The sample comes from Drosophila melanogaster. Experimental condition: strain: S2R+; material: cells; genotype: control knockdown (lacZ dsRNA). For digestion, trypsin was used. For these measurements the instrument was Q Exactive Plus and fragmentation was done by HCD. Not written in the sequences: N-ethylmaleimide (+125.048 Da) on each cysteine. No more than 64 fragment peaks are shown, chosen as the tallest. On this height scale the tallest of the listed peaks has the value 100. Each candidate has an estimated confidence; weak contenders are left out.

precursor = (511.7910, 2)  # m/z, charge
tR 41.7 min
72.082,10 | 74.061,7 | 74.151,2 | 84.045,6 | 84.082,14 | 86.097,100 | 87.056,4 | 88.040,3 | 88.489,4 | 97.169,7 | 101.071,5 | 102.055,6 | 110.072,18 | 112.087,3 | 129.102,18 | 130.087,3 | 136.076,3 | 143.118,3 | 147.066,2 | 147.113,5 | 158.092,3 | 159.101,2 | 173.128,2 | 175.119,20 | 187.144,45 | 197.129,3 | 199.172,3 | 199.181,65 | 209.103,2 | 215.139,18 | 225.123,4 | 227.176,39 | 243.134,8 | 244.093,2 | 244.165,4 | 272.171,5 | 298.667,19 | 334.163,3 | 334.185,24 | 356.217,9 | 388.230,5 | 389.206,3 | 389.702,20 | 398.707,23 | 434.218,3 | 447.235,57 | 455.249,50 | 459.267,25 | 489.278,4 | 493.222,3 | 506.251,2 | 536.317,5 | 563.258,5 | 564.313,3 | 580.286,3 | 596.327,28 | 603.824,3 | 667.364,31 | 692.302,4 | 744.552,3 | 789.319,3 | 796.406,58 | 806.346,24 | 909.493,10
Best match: ILEAHANVR (99%)
Mods: none | Precursor error: +0.6 ppm | Matched intensity: 70% | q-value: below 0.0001 | Precursor neutral mass: 1021.567 Da
Interpreted peaks:
175.119	y1 +R
388.230	y3 +NV
459.267	y4 +A
596.327	y5 +H
298.667	y5++
667.364	y6 +A
334.185	y6++
796.406	y7 +E
398.707	y7++
909.493	y8 +L
455.249	y8++
227.176	b2 +IL
356.217	b3 +E
564.313	b5 +AH
158.092	y1-NH3
389.702	y7-H2O++
199.181	a2
536.317	a5
209.103	AH internal
215.139	LE-CO internal
225.123	LE-H2O internal
243.134	LE internal
72.082	immonium V
84.045	immonium E-H2O
86.097	immonium L/I
87.056	immonium N
102.055	immonium E
110.072	immonium H
112.087	immonium R-NH3